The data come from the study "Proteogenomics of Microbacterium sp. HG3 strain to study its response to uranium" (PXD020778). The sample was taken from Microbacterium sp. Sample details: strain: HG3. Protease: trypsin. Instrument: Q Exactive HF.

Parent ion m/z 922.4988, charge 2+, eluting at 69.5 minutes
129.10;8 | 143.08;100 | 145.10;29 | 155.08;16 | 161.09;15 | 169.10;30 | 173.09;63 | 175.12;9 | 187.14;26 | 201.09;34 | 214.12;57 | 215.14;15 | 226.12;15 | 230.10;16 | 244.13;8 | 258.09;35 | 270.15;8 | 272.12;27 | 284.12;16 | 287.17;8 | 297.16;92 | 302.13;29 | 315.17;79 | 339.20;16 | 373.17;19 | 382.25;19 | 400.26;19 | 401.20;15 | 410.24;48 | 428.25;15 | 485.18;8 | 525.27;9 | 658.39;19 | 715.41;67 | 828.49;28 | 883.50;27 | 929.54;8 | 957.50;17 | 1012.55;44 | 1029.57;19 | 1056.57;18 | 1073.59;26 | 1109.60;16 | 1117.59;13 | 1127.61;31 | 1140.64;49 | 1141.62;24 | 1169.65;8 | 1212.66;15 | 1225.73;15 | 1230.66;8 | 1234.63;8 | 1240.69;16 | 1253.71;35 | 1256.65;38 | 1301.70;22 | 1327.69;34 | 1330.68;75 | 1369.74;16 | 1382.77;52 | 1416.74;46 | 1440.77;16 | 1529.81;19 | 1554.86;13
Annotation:
m/z 161.09: y2
m/z 1117.59: y10
m/z 1230.66: y11
m/z 1301.70: y12
m/z 1416.74: y13
m/z 1529.81: y14
m/z 143.08: b2
m/z 214.12: b3
m/z 315.17: b4
m/z 428.25: b5
m/z 883.50: b9
m/z 1012.55: b10
m/z 1140.64: b11
m/z 1253.71: b12
m/z 1382.77: b13
m/z 1554.86: b15
m/z 272.12: y3-H2O
m/z 1212.66: y11-H2O
m/z 297.16: b4-H2O
m/z 410.24: b5-H2O
m/z 525.27: b6-H2O
m/z 287.17: a4
m/z 400.26: a5
m/z 1225.73: a12
m/z 145.10: AT-CO internal
m/z 155.08: AT-H2O internal
m/z 173.09: AT internal
m/z 187.14: TI-CO internal
m/z 201.09: AE internal
m/z 215.14: TI internal
m/z 226.12: AAT-H2O internal
m/z 244.13: AAT internal
m/z 284.12: ETA-H2O internal
m/z 302.13: ETA internal
m/z 373.17: TAEA internal
m/z 401.20: ATID internal
Candidate peptides: {"AAATIDALREKLETAEAA": "90%"}
Elemental formula: C78H134N22O29 | Calculated mass: 1842.9687 Da | Matched intensity: 64% | Bonds covered: 14 of 17 | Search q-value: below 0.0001 | Residues the ladder does not order: T14-A15
Another precursor seems to contribute: AGVTTQEFVSNNSVPC(cam)GSTIGPITATR (3+), giving y1 175.12, y6 658.39, y7 715.41, y8 828.49, y9 929.54, y11 1073.59, y13 1330.68